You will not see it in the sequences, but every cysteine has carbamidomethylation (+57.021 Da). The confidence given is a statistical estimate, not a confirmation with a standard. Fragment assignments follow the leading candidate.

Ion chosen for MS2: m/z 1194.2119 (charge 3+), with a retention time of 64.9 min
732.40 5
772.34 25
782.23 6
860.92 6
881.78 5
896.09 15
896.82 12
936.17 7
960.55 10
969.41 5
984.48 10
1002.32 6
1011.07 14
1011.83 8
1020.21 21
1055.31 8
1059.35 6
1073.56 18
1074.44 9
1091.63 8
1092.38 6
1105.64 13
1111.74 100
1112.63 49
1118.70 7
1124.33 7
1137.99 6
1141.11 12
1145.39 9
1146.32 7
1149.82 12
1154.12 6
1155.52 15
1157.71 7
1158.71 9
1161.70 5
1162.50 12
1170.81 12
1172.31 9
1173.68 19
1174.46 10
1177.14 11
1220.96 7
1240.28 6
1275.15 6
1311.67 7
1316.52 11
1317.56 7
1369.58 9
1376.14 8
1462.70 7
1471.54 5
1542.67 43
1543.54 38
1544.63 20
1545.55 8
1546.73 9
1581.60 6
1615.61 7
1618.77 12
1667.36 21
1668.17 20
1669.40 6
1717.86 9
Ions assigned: 936.17 is y17++; 960.55 is y8; 984.48 is b17++; 1011.07 is b18-H2O++; 1020.21 is b18++; 1073.56 is y9; 1074.44 is y9 iso1; 1111.74 is y30+++; 1161.70 is b21++; 1316.52 is y12; 1317.56 is y12 iso1; 1376.14 is y25++; 1542.67 is y14; 1543.54 is y14 iso1; 1581.60 is b14; 1717.86 is b31++
Candidate peptides:
1) TFPPEEEAETHAELEEQAPEGADIQNVEDEVK: 0.90
Elemental formula: C152H230N38O62
Calculated monoisotopic mass: 3579.6013 Da
Intensity explained: 39%
Bond coverage: 11 of 31
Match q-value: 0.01
Protein: Aspartyl/asparaginyl beta-hydroxylase (Asph, Q8BSY0)
Protein positions: 127-158
Species: Mus musculus

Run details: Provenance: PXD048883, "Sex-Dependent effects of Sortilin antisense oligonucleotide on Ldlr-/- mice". The origin of the sample is Mus musculus. Experimental condition: material: aortic arch; genotype: Ldlr knockout; medium: high-fat diet; time: 15 weeks of treatment; treatment: control antisense oligonucleotide (ASO-CT). The peptides result from digestion with trypsin. The instrument in this experiment was Orbitrap Fusion Lumos; ions were fragmented by CID. Fragment m/z values are accurate only to about 0.5.